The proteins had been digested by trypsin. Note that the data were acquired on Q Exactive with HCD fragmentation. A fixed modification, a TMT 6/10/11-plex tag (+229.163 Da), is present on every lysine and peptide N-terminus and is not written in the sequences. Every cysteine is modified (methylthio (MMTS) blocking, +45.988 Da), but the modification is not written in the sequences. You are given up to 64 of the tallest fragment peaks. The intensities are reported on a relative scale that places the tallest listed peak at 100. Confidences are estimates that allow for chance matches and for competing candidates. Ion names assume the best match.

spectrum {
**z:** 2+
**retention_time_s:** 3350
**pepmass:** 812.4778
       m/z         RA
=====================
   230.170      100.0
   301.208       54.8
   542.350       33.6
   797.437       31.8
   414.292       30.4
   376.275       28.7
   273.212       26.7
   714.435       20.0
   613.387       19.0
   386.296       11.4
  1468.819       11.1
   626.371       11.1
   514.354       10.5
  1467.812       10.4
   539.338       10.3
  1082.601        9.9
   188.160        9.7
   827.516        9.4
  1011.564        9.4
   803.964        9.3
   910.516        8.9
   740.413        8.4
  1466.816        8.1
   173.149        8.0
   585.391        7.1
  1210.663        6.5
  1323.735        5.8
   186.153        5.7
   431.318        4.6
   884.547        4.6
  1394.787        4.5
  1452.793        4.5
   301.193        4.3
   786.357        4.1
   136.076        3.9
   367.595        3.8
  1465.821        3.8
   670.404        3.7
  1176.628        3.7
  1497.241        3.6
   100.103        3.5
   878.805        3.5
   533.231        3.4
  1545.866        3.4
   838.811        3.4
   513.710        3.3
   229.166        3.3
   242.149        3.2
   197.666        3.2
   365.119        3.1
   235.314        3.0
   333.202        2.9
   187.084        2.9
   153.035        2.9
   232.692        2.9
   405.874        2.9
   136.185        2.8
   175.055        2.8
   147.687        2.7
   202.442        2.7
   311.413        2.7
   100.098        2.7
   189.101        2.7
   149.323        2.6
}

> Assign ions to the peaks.
136.076 is Y immonium, 230.170 is tag ion, 242.149 is LQ internal, 273.212 is a1, 301.208 is b1, 376.275 is y1, 386.296 is a2, 414.292 is b2, 514.354 is a3, 539.338 is y2, 542.350 is b3, 585.391 is a4, 613.387 is b4, 626.371 is y3, 714.435 is b5, 740.413 is y4, 797.437 is y5, 803.964 is p-NH3++, 827.516 is b6, 884.547 is b7, 910.516 is y6, 1011.564 is y7, 1082.601 is y8, 1210.663 is y9, 1323.735 is y10

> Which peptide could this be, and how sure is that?
ALQATLGNSYK
Reliability: 99%

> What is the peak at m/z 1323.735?
What appears at m/z 1323.735 is y10, namely the last 10 residues (LQATLGNSYK), charge 1+.

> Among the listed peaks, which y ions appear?
y1, y2, y3, y4, y5, y6, y7, y8, y9 and y10.